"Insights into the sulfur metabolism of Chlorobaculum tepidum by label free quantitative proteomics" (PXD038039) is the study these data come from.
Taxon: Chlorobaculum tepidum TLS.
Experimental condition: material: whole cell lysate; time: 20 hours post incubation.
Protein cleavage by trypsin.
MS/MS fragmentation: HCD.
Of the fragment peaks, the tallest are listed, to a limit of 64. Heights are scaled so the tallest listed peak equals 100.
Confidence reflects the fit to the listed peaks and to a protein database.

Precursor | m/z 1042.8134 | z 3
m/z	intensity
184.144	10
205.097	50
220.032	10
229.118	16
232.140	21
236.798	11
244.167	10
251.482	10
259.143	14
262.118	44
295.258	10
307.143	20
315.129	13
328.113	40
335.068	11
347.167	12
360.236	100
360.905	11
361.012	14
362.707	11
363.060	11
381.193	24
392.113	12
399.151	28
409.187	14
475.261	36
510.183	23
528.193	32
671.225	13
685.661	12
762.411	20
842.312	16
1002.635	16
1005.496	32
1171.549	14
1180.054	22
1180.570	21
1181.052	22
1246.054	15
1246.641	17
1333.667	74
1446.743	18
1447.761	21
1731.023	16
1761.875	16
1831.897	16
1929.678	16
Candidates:
1. GFGFVEMPDDAEANEAISQLNESSLN[Deamidated]GRK (90%)
Elemental formula: C132H204N36O50S; Calculated monoisotopic mass: 3125.4248 Da; Intensity explained: 58%; Measured neutral mass: 3125.418 Da
Peaks accounted for: y3 +GRK at 360.236, y4 +N[Deamidated] at 475.261, y7 +SSL at 762.411, y9 +NE at 1005.496, y11 +QL at 1246.641, y12 +S at 1333.667, y13 +I at 1446.743, y22^2 at 1180.054, b2 +GF at 205.097, b3 +G at 262.118, b4 +F at 409.187, y22-17^2 at 1171.549, a4 at 381.193, int VE at 229.118, int EAN at 315.129, int PDD at 328.113, int PDDA at 399.151, int PDDAE at 528.193